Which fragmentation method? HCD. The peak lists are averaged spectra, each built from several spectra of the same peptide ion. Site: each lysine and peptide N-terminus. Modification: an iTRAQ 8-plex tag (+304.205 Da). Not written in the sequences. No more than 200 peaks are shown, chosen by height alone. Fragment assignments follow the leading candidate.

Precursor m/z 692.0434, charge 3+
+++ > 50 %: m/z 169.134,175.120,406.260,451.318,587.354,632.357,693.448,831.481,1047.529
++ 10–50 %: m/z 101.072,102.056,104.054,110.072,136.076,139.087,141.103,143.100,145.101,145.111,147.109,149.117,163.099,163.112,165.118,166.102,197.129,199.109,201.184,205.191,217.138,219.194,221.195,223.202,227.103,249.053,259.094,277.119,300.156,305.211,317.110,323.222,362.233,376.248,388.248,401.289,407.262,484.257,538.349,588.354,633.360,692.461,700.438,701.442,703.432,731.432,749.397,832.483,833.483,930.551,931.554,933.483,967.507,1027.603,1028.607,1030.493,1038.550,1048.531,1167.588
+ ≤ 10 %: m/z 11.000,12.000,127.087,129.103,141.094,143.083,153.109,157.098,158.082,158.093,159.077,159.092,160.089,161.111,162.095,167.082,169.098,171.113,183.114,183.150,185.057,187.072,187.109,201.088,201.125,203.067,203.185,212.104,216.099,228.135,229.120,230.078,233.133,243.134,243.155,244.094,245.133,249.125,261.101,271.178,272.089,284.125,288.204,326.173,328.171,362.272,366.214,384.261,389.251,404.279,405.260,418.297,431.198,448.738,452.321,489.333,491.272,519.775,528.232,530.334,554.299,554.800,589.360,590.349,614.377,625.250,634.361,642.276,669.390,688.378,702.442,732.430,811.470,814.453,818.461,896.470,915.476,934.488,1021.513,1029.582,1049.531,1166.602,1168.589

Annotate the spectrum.
mz,ion
175.12,y1
288.20,y2
401.29,y3
530.33,y4
587.35,y5
700.44,y6
831.48,y7
930.55,y8
1027.60,y9
406.26,b1
632.36,b3
731.43,b4
818.46,b5
933.48,b6
1047.53,b7
158.09,y1-NH3
271.18,y2-NH3
384.26,y3-NH3
814.45,y7-NH3
915.48,b6-H2O
1030.49,b7-NH3
703.43,a4
300.16,internal IGE
317.11,internal SDN
326.17,internal PEV
328.17,internal PVM
431.20,internal MIGE
528.23,internal PEVSD
642.28,internal PEVSDN
102.06,imm. E
104.05,imm. M
305.21,whole tag
407.26,b1 isotope
588.35,y5 isotope
589.36,y5 2nd isotope
633.36,b3 isotope
634.36,b3 2nd isotope
701.44,y6 isotope
702.44,y6 2nd isotope
732.43,b4 isotope
832.48,y7 isotope
833.48,y7 2nd isotope
931.55,y8 isotope
934.49,b6 isotope
1028.61,y9 isotope
1048.53,b7 isotope
1049.53,b7 2nd isotope

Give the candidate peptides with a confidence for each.
1. TPEVSDNPVMIGELLR - 99%

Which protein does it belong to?
Hydrogenase-1 operon protein HyaE (hyaE, P19931), residues 48 to 63.